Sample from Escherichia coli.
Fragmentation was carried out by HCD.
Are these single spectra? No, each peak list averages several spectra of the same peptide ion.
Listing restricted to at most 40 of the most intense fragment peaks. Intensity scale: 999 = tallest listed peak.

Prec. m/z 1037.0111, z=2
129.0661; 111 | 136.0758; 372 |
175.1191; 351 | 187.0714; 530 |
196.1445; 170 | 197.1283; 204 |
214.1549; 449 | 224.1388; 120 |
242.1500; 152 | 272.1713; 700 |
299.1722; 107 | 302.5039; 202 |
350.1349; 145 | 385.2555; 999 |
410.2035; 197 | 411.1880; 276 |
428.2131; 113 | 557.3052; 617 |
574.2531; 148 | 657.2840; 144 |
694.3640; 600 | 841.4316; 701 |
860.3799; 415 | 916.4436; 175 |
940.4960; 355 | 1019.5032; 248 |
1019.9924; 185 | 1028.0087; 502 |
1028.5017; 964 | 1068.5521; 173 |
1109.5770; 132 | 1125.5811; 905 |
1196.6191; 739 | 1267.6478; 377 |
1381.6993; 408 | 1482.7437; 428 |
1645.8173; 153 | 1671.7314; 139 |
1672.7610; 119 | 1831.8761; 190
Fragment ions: y1 +R (175.1191), y2 +P (272.1713), y3 +I (385.2555), y5 +GD (557.3052), y6 +H (694.3640), y7 +F (841.4316), y8 +V (940.4960), y9 +Q (1068.5521), y10 +G (1125.5811), y11 +A (1196.6191), y12 +A (1267.6478), y13 +N (1381.6993), y14 +T (1482.7437), y15 +Y (1645.8173), y17 +GE (1831.8761), y17(2+) (916.4436), b2 +QI (242.1500), b3 +G (299.1722), b4 +E (428.2131), b2-H2O (224.1388), b4-H2O (410.2035), b4-NH3 (411.1880), b5-NH3 (574.2531), b8-NH3 (860.3799), b16-NH3 (1671.7314), a2 (214.1549), parent-H2O(2+) (1028.0087), parent-NH3(2+) (1028.5017), int(AG) (129.0661), int(GE) (187.0714), int(GEY) (350.1349), imm Y (136.0758), b16-NH3 iso1 (1672.7610)
Putative peptide: QIGEYTNAAGQVFHGDIPR
ID confidence: 99%
Chemical formula: C91H137N27O29; Theoretical neutral mass: 2072.0076 Da; Bond coverage: 16 of 18; From protein: PTS system glucose-specific EIICB component (ptsG, P69786); Order not fixed by the main ion series: Q1-I2, G15-D16